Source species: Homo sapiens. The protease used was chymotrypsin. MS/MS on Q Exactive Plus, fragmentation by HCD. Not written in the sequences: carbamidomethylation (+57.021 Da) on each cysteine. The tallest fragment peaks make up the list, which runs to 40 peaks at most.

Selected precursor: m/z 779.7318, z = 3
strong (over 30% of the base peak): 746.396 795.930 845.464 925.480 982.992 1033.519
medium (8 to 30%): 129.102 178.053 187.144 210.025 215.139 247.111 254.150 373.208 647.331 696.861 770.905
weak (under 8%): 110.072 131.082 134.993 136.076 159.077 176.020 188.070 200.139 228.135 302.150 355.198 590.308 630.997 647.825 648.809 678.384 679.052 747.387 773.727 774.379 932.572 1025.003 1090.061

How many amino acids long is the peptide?
Its length is 20 residues.

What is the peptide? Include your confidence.
#1 GTLTDCVVVVNPQTKRSRCF	99%

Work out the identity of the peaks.
131.08 (a2); 159.08 (b2); 187.14 (internal TL-CO); 215.14 (internal TL); 254.15 (b3-H2O); 355.20 (b4-H2O); 373.21 (b4); 590.31 (y9++); 647.33 (y10++); 696.86 (y11++); 746.40 (y12++); 773.73 (parent-H2O+++); 795.93 (y13++); 845.46 (y14++); 925.48 (y15++); 982.99 (y16++); 1025.00 (y17-NH3++); 1033.52 (y17++); 1090.06 (y18++)

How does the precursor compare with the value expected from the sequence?
That is an error of +0.3 ppm, since the calculated m/z is 779.7316.

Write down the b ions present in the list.
b2 and b4.